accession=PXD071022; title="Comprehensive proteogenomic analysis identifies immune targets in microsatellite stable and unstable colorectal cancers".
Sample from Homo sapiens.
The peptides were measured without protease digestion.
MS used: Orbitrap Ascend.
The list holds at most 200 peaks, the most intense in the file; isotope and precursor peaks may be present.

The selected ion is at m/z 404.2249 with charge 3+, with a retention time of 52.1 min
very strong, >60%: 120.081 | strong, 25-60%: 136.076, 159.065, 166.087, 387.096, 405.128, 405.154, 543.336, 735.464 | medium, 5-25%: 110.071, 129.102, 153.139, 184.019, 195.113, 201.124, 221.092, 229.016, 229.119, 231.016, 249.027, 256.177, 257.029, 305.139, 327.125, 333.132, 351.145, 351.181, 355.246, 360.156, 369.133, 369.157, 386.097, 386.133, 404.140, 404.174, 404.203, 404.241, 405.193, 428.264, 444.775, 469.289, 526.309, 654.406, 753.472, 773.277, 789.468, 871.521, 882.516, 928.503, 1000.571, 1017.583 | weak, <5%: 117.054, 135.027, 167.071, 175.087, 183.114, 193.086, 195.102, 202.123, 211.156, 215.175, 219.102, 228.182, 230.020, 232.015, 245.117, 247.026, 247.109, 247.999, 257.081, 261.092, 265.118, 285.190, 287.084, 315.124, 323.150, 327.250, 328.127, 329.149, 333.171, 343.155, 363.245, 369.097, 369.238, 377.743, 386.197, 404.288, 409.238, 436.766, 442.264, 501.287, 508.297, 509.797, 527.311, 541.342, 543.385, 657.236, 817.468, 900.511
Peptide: RVVNGKVEYF
Confidence: very high
Close rivals: none
Modified residues: none
Molecular formula: C56H87N15O15
Calculated mass: 1209.6506 Da
Precursor error: +1.9 ppm
Matched intensity: 32%
Bonds covered: 8 of 9
Protein's organism: Homo sapiens
Measured neutral mass: 1209.653 Da
Order not fixed by the main ion series: R1-V2
Peak assignments: {"166.087": "y1", "329.149": "y2", "256.177": "b2", "355.246": "b3", "469.289": "b4", "526.309": "b5", "654.406": "b6", "753.472": "b7", "882.516": "b8", "120.081": "b2-NH3++", "508.297": "b5-H2O", "735.464": "b7-H2O", "228.182": "a2", "327.250": "a3", "136.076": "Y immonium", "527.311": "b5 isotope"}